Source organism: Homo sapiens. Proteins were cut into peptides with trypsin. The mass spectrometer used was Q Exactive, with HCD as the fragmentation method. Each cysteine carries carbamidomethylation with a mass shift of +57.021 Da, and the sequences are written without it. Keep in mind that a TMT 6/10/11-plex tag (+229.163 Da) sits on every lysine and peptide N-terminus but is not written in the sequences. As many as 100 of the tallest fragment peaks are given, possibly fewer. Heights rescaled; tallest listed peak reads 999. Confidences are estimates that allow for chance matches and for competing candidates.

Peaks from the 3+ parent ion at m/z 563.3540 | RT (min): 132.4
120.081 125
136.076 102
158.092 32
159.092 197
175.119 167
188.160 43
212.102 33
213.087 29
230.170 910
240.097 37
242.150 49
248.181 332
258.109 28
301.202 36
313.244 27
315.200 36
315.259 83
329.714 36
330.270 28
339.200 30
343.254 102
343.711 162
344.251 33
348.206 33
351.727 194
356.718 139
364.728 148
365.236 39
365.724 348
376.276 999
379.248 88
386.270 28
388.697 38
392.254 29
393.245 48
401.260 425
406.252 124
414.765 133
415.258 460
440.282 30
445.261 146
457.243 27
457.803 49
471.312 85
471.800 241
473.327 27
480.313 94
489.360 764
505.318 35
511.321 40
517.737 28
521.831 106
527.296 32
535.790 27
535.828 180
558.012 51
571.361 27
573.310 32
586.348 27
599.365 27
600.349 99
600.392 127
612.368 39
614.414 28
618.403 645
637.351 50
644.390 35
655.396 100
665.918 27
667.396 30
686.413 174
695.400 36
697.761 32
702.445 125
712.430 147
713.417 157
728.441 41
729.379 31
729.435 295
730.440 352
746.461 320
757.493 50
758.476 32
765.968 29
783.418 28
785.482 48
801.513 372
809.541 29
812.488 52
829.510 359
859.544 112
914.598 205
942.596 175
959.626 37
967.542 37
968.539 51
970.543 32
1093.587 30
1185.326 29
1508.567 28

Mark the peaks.
y1 376.28
y2 489.36
y3 618.40
y4 746.46
y5 859.54
b1 386.27
b4++ 315.20
b5 730.44
b5++ 365.72
b6 829.51
b6++ 415.26
b7 942.60
b7++ 471.80
b8++ 535.83
b9++ 600.35
y3-H2O 600.39
y4-NH3 729.44
y4-H2O++ 364.73
b2-NH3 440.28
b3-NH3 511.32
b4-NH3 612.37
b5-H2O 712.43
b5-NH3 713.42
b5-H2O++ 356.72
b6-NH3 812.49
b6-H2O++ 406.25
a5 702.45
a6 801.51
a7 914.60
internal QE-H2O 240.10
internal LQ 242.15
internal QE 258.11
intact tag 230.17

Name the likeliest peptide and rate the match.
RAATTVLQELK, secure

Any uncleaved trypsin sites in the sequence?
It contains 1, located after R1.